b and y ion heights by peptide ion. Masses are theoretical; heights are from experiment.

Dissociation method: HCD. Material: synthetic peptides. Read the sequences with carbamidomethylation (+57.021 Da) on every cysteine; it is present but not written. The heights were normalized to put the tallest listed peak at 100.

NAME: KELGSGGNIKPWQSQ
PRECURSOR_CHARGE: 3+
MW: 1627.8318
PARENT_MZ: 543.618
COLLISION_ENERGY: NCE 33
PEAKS
  x:147.076 abundance:100 assignment:y1
  x:234.108 abundance:89 assignment:y2
  x:258.145 abundance:9 assignment:b2
  x:362.167 abundance:4 assignment:y3
  x:371.229 abundance:12 assignment:b3
  x:372.188 abundance:4 assignment:b8^2
  x:428.250 abundance:6 assignment:b4
  x:515.282 abundance:7 assignment:b5
  x:541.304 abundance:6 assignment:b11^2
  x:572.304 abundance:6 assignment:b6
  x:629.325 abundance:10 assignment:b7
  x:634.343 abundance:31 assignment:b12^2
  x:645.299 abundance:13 assignment:y5
  x:686.354 abundance:6 assignment:y13^2
  x:698.373 abundance:10 assignment:b13^2
  x:741.889 abundance:9 assignment:b14^2
  x:743.368 abundance:32 assignment:b8
  x:773.394 abundance:13 assignment:y6
  x:856.452 abundance:36 assignment:b9
  x:984.547 abundance:12 assignment:b10
$$$$

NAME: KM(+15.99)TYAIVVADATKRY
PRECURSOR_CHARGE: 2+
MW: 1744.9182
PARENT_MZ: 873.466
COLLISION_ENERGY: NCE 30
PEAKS
  x:182.081 abundance:11 assignment:y1
  x:276.138 abundance:23 assignment:b2
  x:377.185 abundance:13 assignment:b3
  x:590.308 abundance:11 assignment:b11^2
  x:611.286 abundance:15 assignment:b5
  x:638.362 abundance:53 assignment:y5
  x:724.370 abundance:31 assignment:b6
  x:735.901 abundance:10 assignment:y13^2
  x:753.389 abundance:18 assignment:y6
  x:809.419 abundance:22 assignment:y14^2
  x:823.438 abundance:15 assignment:b7
  x:824.426 abundance:63 assignment:y7
  x:923.495 abundance:84 assignment:y8
  x:1022.563 abundance:100 assignment:y9
  x:1135.647 abundance:63 assignment:y10
  x:1206.684 abundance:62 assignment:y11
  x:1369.747 abundance:31 assignment:y12
  x:1470.795 abundance:56 assignment:y13
$$$$

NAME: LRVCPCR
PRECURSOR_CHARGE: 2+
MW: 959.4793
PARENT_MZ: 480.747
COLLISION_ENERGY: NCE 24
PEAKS
  x:175.119 abundance:65 assignment:y1
  x:265.149 abundance:2 assignment:b4^2
  x:270.192 abundance:28 assignment:b2
  x:369.261 abundance:9 assignment:b3
  x:393.691 abundance:3 assignment:b6^2
  x:424.205 abundance:16 assignment:y6^2
  x:432.202 abundance:42 assignment:y3
  x:529.292 abundance:71 assignment:b4
  x:592.233 abundance:32 assignment:y4
  x:626.344 abundance:6 assignment:b5
  x:691.301 abundance:100 assignment:y5
  x:786.375 abundance:48 assignment:b6
$$$$

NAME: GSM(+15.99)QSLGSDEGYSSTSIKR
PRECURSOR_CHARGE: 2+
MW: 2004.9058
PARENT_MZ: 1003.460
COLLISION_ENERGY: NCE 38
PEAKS
  x:175.119 abundance:53 assignment:y1
  x:292.096 abundance:12 assignment:b3
  x:303.214 abundance:15 assignment:y2
  x:416.298 abundance:7 assignment:y3
  x:503.330 abundance:16 assignment:y4
  x:507.187 abundance:6 assignment:b5
  x:604.378 abundance:14 assignment:y5
  x:691.410 abundance:14 assignment:y6
  x:778.442 abundance:35 assignment:y7
  x:941.505 abundance:11 assignment:y8
  x:998.527 abundance:48 assignment:y9
  x:1127.569 abundance:62 assignment:y10
  x:1242.596 abundance:28 assignment:y11
  x:1329.628 abundance:23 assignment:y12
  x:1386.650 abundance:100 assignment:y13
  x:1499.734 abundance:32 assignment:y14
  x:1586.766 abundance:28 assignment:y15
$$$$

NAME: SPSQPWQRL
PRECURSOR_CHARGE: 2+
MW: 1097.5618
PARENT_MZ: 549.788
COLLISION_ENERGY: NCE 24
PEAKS
  x:132.102 abundance:2 assignment:y1
  x:185.092 abundance:12 assignment:b2
  x:272.124 abundance:5 assignment:b3
  x:288.203 abundance:4 assignment:y2
  x:350.200 abundance:9 assignment:y5^2
  x:400.183 abundance:28 assignment:b4
  x:414.230 abundance:1 assignment:y6^2
  x:416.262 abundance:3 assignment:y3
  x:457.746 abundance:4 assignment:y7^2
  x:484.241 abundance:7 assignment:b8^2
  x:506.272 abundance:19 assignment:y8^2
  x:602.341 abundance:4 assignment:y4
  x:683.315 abundance:2 assignment:b6
  x:699.394 abundance:100 assignment:y5
  x:811.373 abundance:1 assignment:b7
  x:827.452 abundance:8 assignment:y6
  x:914.484 abundance:20 assignment:y7
$$$$

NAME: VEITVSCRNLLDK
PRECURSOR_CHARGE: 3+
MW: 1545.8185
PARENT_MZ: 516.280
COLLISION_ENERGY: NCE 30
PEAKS
  x:147.113 abundance:14 assignment:y1
  x:229.118 abundance:39 assignment:b2
  x:262.140 abundance:11 assignment:y2
  x:375.224 abundance:5 assignment:y3
  x:459.745 abundance:1 assignment:y7^2
  x:503.261 abundance:9 assignment:y8^2
  x:552.795 abundance:13 assignment:y9^2
  x:603.319 abundance:52 assignment:y10^2
  x:659.861 abundance:100 assignment:y11^2
  x:724.382 abundance:46 assignment:y12^2
  x:945.482 abundance:2 assignment:b8
  x:1005.515 abundance:9 assignment:y8
  x:1059.525 abundance:4 assignment:b9
  x:1104.583 abundance:5 assignment:y9
  x:1172.609 abundance:4 assignment:b10
  x:1205.631 abundance:5 assignment:y10
$$$$

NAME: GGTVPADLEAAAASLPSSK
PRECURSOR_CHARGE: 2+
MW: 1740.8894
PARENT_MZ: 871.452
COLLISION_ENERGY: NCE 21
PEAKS
  x:216.098 abundance:7 assignment:b3
  x:315.166 abundance:28 assignment:b4
  x:418.230 abundance:23 assignment:y4
  x:483.256 abundance:2 assignment:b6
  x:531.314 abundance:5 assignment:y5
  x:598.283 abundance:2 assignment:b7
  x:618.346 abundance:7 assignment:y6
  x:689.383 abundance:8 assignment:y7
  x:711.367 abundance:4 assignment:b8
  x:714.372 abundance:100 assignment:y15^2
  x:760.420 abundance:8 assignment:y8
  x:763.907 abundance:6 assignment:y16^2
  x:831.457 abundance:7 assignment:y9
  x:840.410 abundance:3 assignment:b9
  x:902.494 abundance:8 assignment:y10
  x:911.447 abundance:2 assignment:b10
  x:982.484 abundance:3 assignment:b11
  x:1031.537 abundance:7 assignment:y11
  x:1053.521 abundance:2 assignment:b12
  x:1124.558 abundance:2 assignment:b13
  x:1144.621 abundance:4 assignment:y12
  x:1211.590 abundance:2 assignment:b14
  x:1259.648 abundance:3 assignment:y13
  x:1324.674 abundance:3 assignment:b15
  x:1330.685 abundance:2 assignment:y14
  x:1427.738 abundance:62 assignment:y15
$$$$

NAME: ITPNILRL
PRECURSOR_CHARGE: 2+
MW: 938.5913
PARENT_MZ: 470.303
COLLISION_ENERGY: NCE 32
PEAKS
  x:215.139 abundance:17 assignment:b2
  x:288.203 abundance:4 assignment:y2
  x:363.237 abundance:62 assignment:y6^2
  x:401.287 abundance:13 assignment:y3
  x:413.761 abundance:6 assignment:y7^2
  x:514.371 abundance:21 assignment:y4
  x:628.414 abundance:41 assignment:y5
  x:725.467 abundance:100 assignment:y6
  x:826.515 abundance:7 assignment:y7
$$$$